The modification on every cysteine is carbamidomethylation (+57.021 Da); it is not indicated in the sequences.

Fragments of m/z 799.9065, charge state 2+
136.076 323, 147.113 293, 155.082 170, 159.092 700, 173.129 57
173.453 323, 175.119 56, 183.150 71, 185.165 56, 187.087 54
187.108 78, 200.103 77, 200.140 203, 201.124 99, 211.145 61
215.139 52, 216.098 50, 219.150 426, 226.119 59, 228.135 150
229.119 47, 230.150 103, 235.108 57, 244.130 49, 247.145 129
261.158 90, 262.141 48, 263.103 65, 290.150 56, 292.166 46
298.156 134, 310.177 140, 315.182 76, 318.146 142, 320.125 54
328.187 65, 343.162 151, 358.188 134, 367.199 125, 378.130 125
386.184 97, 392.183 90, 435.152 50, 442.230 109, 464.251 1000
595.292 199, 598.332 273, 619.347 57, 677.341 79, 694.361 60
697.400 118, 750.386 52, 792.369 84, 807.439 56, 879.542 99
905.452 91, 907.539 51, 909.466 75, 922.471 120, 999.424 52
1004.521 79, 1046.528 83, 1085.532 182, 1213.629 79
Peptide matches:
1. AGAWKYDIVMPGYK (0.99)
Chemical formula: C76H111N17O19S
Theoretical neutral mass: 1597.7963 Da
Error: +1.4 ppm
Protein match: DegT/DnrJ/EryC1/StrS aminotransferase family protein (HMPREF0397_1958, D5RFH3)
Position in protein: 251-264
Organism: Fusobacterium nucleatum
Order taken from the database: A1-A3
Fragment ions: 136.076 -> imm. Y; 147.113 -> y1+; 155.082 -> PG internal; 159.092 -> imm. W; 200.103 -> b3+; 201.124 -> DI-CO internal; 229.119 -> DI internal; 292.166 -> y2-H2O+; 310.177 -> y2+; 315.182 -> WK internal; 318.146 -> PGY internal; 328.187 -> DIV internal; 358.188 -> a4+; 367.199 -> y3+; 386.184 -> b4+; 392.183 -> YDI internal; 464.251 -> y4+; 595.292 -> y5+; 677.341 -> b6+; 694.361 -> y6+; 792.369 -> b7+; 807.439 -> y7+; 905.452 -> b8+; 922.471 -> y8+; 1004.521 -> b9+; 1085.532 -> y9+; 1213.629 -> y10+

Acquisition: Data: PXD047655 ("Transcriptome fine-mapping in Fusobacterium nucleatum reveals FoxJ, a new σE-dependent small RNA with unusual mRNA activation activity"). Taxonomy: Fusobacterium nucleatum subsp. nucleatum ATCC 23726. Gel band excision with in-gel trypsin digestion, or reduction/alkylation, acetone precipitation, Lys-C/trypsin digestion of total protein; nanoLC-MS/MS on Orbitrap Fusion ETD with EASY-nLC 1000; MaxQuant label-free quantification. Conditions of this sample: strain: ATCC 23726; material: cells; genome: NZ_CP028109.1. Enzyme: trypsin. Acquired on Orbitrap Fusion with HCD.